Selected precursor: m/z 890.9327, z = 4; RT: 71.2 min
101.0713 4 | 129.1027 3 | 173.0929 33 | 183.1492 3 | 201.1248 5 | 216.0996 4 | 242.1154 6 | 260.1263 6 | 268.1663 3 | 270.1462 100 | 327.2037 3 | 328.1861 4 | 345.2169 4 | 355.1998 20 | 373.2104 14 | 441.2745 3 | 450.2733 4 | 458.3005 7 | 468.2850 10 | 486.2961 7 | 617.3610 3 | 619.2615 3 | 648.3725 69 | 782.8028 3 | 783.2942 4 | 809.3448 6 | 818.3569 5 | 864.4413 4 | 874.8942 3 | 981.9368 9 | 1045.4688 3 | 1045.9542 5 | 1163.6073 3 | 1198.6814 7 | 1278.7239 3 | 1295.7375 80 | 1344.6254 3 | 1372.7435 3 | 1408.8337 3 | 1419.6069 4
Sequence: not identified
Measured neutral mass: 3559.702 Da

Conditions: Source species: Saccharomyces cerevisiae. Experimental condition: material: mitochondria; genotype: fmp40 deletion; method: Orbitrap Exploris 480, DDA positive mode. Digestion protease: trypsin. Fragmentation type: HCD.